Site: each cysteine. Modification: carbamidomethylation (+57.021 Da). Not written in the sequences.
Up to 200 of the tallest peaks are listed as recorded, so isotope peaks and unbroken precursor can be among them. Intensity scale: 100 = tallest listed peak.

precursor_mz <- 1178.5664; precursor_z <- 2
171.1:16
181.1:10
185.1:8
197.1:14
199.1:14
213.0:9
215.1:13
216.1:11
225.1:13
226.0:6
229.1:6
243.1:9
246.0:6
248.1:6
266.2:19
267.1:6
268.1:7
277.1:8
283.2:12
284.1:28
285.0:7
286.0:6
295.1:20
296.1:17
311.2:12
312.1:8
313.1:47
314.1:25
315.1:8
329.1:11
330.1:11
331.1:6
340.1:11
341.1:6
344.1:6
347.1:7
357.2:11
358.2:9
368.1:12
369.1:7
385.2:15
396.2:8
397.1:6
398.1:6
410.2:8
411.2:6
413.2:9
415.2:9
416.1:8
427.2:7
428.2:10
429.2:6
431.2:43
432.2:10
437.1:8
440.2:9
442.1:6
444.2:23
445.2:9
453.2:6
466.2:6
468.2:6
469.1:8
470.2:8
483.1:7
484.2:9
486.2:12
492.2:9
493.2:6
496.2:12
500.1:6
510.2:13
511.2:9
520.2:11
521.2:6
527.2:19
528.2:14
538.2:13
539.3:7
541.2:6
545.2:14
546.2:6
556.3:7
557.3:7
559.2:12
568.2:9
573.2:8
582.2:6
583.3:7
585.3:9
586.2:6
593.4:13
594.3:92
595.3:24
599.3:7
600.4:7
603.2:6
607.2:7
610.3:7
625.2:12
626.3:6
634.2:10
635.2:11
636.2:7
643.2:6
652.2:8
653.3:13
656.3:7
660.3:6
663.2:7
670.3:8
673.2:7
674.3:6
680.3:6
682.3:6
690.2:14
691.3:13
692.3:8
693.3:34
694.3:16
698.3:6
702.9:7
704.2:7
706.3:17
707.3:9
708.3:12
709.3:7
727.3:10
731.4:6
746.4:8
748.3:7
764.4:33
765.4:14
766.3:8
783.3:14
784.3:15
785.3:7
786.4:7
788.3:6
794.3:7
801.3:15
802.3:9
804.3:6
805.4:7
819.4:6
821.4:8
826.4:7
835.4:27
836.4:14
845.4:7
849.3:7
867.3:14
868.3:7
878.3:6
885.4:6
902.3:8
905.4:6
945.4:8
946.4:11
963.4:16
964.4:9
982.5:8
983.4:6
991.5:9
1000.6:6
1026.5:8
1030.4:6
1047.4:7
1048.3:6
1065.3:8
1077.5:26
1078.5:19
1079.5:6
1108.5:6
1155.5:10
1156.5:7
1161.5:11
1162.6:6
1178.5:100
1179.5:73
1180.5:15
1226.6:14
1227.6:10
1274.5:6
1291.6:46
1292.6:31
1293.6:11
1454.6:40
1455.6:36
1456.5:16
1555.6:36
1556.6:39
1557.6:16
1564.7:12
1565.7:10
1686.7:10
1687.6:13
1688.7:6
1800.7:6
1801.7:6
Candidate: ELDPTNMTYITNQAAVYFEK(+8.01) (99%)
Formula: C99[13C]6H158N22[15N]2O35S
Calculated mass: 2355.1184 Da
Precursor error: -0.1 ppm
From protein: Stress-induced-phosphoprotein 1 (STIP1, P31948)
Species: Homo sapiens
Precursor neutral mass: 2355.118 Da
Residues the ladder does not order: E1-L2, P4-T5, I10-T11, E19-K20
What each peak is: 284.1 is y2 | 431.2 is y3 | 594.3 is y4 | 693.3 is y5 | 764.4 is y6 | 835.4 is y7 | 963.4 is y8 | 1077.5 is y9 | 1291.6 is y11 | 1454.6 is y12 | 1555.6 is y13 | 1686.7 is y14 | 243.1 is b2 | 358.2 is b3 | 556.3 is b5 | 670.3 is b6 | 801.3 is b7 | 902.3 is b8 | 1065.3 is b9 | 266.2 is y2-H2O | 413.2 is y3-H2O | 945.4 is y8-H2O | 946.4 is y8-NH3 | 1274.5 is y11-NH3 | 225.1 is b2-H2O | 340.1 is b3-H2O | 437.1 is b4-H2O | 538.2 is b5-H2O | 652.2 is b6-H2O | 653.3 is b6-NH3 | 783.3 is b7-H2O | 784.3 is b7-NH3 | 885.4 is b8-NH3 | 1047.4 is b9-H2O | 215.1 is a2 | 330.1 is a3 | 427.2 is a4 | 1564.7 is a14 | 1161.5 is b10-NH3 or y10-NH3 | 432.2 is y3 isotope | 595.3 is y4 isotope | 694.3 is y5 isotope | 765.4 is y6 isotope | 785.3 is b7-NH3 isotope | 802.3 is b7 isotope | 836.4 is y7 isotope | 964.4 is y8 isotope | 1078.5 is y9 isotope | 1292.6 is y11 isotope | 1455.6 is y12 isotope | 1556.6 is y13 isotope

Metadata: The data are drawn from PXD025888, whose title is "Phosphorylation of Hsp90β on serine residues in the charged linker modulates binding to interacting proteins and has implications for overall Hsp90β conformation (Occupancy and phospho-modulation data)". Sample source (organism): Homo sapiens. The mass spectrometer was Orbitrap Fusion. Fragment masses are of low resolution, good to about 0.5 m/z.